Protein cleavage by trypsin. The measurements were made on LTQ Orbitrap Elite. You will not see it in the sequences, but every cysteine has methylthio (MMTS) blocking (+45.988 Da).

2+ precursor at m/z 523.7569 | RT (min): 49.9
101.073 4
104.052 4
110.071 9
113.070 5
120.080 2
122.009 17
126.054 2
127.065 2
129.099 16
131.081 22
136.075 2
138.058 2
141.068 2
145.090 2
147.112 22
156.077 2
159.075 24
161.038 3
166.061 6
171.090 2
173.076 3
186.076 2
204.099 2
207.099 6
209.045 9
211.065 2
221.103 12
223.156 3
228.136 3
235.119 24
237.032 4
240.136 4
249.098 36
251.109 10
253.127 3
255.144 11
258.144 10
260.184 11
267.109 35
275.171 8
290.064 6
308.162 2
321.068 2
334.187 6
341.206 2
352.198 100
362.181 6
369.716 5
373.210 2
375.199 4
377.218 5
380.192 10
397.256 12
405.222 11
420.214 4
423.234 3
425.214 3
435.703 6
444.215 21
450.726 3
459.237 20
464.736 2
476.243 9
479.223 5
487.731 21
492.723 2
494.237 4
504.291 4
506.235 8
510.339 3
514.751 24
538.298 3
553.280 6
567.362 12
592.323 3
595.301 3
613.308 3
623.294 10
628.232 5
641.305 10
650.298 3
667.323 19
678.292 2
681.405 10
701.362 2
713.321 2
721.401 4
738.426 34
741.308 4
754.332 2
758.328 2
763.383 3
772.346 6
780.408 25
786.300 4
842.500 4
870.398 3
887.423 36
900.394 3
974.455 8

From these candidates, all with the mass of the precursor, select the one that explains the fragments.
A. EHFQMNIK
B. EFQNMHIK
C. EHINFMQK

Chosen: C (EHINFMQK). Ion types: b and y; matched: 5 for A, 4 for B and 12 for C.

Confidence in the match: 0.99
What each peak is: immonium M at 104.052 | immonium H at 110.071 | immonium F at 120.080 | y(1)+ at 147.112 | internal-IN at 228.136 | b(2)-H2O+ at 249.098 | y(2)-NH3+ at 258.144 | b(2)+ at 267.109 | y(2)+ at 275.171 | a(3)+ at 352.198 | b(3)-H2O+ at 362.181 | b(3)+ at 380.192 | y(7)-NH3++ at 450.726 | y(7)++ at 459.237 | b(4)+ at 494.237 | precursor-H2O++ at 514.751 | y(4)+ at 553.280 | a(5)+ at 613.308 | b(5)-H2O+ at 623.294 | b(5)+ at 641.305 | y(5)-NH3+ at 650.298 | y(5)+ at 667.323 | b(6)-H2O+ at 754.332 | y(6)-NH3+ at 763.383 | b(6)+ at 772.346 | y(6)+ at 780.408 | b(7)+ at 900.394